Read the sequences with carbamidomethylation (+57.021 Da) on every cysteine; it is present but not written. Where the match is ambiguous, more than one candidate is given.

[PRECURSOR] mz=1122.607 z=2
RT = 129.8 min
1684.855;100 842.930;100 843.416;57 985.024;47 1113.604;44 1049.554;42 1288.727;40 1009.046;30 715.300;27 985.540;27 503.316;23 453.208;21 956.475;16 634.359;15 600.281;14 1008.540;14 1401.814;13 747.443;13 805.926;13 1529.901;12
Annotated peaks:
- y4, 503.316
- y5, 634.359
- y6, 747.443
- y11, 1288.727
- y12, 1401.814
- y13, 1529.901
- y17++, 1008.540
- b4, 453.208
- b5, 600.281
- b6, 715.300
- b7, 843.416
- b8, 956.475
- b14++, 805.926
- b17++, 985.024
- b18++, 1049.554
- precursor-H2O++, 1113.604
- y17++ isotope, 1009.046
Top candidate: VESHFDKITNVQVIMKVEK
ID confidence: 99%
Elemental formula: C100H166N26O30S
Calculated monoisotopic mass: 2243.1984 Da
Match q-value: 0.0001
Protein's organism: Pseudomonas putida
Measured neutral mass: 2243.199 Da
Order taken from the database: V1-E2, S3-H4, T9-V13, K16-V17

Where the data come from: organism=Pseudomonas putida KT2440. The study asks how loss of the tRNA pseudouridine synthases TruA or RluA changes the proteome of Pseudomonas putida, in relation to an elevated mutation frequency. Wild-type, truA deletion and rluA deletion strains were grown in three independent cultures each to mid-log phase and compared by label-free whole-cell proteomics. Experimental condition: strain: PaW85 (KT2440 isogenic); material: whole cells; genotype: truA deletion; medium: M9 glucose + casamino acids; time: mid-log phase. The protein sample was treated with trypsin for digestion. Note that the instrument was LTQ Orbitrap XL.